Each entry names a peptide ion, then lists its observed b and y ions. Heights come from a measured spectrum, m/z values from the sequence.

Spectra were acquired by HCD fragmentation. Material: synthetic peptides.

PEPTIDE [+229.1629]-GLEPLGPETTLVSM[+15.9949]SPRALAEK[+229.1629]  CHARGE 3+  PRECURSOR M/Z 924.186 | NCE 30
287.192 8 b1
376.276 20 y1
400.276 18 b2
505.318 5 y2
507.319 14 y7 2+
529.318 100 b3
550.835 5 y8 2+
576.355 9 y3
624.353 1 y9 2+
626.371 5 b4
667.869 4 y10 2+
689.440 4 y4
717.403 2 y11 2+
739.455 18 b5
760.477 5 y5
773.945 3 y12 2+
796.477 19 b6
824.469 2 y13 2+
874.993 7 y14 2+
893.529 4 b7
988.040 19 y16 2+
1006.040 3 b17 2+
1013.630 2 y7
1016.551 20 y17 2+
1022.572 7 b8
1041.559 4 b18 2+
1073.093 3 y18 2+
1098.101 1 b19 2+
1100.662 3 y8
1121.619 71 y19 2+
1123.620 3 b9
1133.619 2 b20 2+
1186.141 9 y20 2+
1198.141 12 b21 2+
1224.667 5 b10
1242.683 3 y21 2+
1334.730 3 y10
1337.751 4 b11
1433.798 2 y11
1436.820 5 b12

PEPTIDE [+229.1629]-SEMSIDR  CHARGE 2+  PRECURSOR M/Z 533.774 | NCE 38
175.119 100 y1
290.146 5 y2
317.202 8 b1
446.245 20 b2
490.262 5 y4
577.285 15 b3
621.302 14 y5
664.317 46 b4
750.345 5 y6
777.401 11 b5
892.428 46 b6

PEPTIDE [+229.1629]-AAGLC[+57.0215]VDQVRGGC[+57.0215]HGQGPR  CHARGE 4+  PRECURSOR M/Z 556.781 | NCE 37
175.119 5 y1
272.172 3 y2
301.207 7 b1
326.170 13 y6 2+
329.193 16 y3
372.244 11 b2
406.185 1 y7 2+
429.266 90 b3
436.883 12 y12 3+
457.252 15 y4
463.206 3 y9 2+
475.225 4 y13 3+
508.248 5 y14 3+
514.273 66 y5
541.257 7 y10 2+
542.350 83 b4
570.950 3 b14 3+
589.958 6 b15 3+
590.791 16 y11 2+
618.293 1 y17 3+
632.644 5 b16 3+
650.356 3 b10 2+
651.332 9 y6
651.651 1 b17 3+
654.821 51 y12 2+
702.381 33 b5
707.377 8 b12 2+
712.334 100 y13 2+
761.868 56 y14 2+
787.392 39 b13 2+
801.449 3 b6
811.363 1 y7
841.884 33 y15 2+
855.922 1 b14 2+
868.384 2 y8
884.433 2 b15 2+
898.426 1 y16 2+
916.476 10 b7
925.406 6 y9
926.936 3 y17 2+
962.455 3 y18 2+

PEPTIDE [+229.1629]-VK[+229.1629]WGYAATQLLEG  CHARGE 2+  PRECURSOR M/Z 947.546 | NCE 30
205.082 3 y2
318.166 3 y3
329.239 5 b1
431.250 1 y4
559.309 1 y5
582.352 11 b6 2+
617.871 17 b7 2+
668.395 25 b8 2+
686.497 5 b2
732.424 100 b9 2+
788.966 91 b10 2+
845.508 30 b11 2+
872.576 2 b3
910.030 18 b12 2+
1092.661 4 b5
1163.698 5 b6
1234.735 7 b7
1463.841 3 b9
1576.925 2 b10